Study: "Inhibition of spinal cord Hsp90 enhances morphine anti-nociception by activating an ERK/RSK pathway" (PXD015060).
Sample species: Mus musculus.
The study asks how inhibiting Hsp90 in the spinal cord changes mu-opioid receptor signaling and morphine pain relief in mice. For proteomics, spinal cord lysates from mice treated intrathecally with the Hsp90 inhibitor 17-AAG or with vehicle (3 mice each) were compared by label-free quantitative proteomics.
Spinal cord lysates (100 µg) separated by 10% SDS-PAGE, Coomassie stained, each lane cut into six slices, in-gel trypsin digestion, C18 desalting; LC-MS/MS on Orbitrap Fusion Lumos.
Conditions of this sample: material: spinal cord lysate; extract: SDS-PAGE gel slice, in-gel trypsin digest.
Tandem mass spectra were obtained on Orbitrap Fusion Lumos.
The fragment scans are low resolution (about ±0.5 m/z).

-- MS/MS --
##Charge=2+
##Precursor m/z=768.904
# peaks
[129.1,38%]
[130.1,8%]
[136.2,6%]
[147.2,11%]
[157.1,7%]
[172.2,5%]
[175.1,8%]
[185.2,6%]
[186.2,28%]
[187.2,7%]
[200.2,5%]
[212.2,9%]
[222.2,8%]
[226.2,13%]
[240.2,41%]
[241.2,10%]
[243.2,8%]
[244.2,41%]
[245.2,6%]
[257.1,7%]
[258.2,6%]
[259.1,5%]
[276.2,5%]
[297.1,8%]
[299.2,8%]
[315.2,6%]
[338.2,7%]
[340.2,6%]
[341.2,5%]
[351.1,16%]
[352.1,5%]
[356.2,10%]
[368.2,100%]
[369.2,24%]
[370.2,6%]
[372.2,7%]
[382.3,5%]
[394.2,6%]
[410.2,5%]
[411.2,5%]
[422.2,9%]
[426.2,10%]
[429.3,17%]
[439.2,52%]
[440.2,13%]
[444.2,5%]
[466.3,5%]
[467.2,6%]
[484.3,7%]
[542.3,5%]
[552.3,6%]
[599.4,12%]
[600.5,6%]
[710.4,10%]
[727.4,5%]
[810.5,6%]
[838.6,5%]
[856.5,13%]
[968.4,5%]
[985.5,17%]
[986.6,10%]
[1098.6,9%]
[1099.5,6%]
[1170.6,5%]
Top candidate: (-17.03)-QQQALEEQGLGKPK, firm, 99%
Mods: cyclisation to pyroglutamate on the N-terminus; Calculated mass: 1535.7944 Da; Matched intensity: 69%; Bonds covered: 12 of 13; Organism: Mus musculus; Residues the ladder does not order: Q1-Q2
Fragment annotation: 129.1 y1-18, 147.2 y1, 212.2 a2, 222.2 b2-18, 226.2 y2-18, 240.2 b2, 244.2 y2, 340.2 a3, 351.1 b3-17, 352.1 b3-17 13C, 368.2 b3, 369.2 b3 13C, 372.2 y3, 422.2 b4-17, 429.3 y4, 439.2 b4, 440.2 b4 13C, 542.3 y5, 552.3 b5, 599.4 y6, 600.5 y6 13C, 710.4 y7-17, 727.4 y7, 810.5 b7, 838.6 y8-18, 856.5 y8, 985.5 y9, 986.6 y9 13C, 1098.6 y10, 1099.5 y10 13C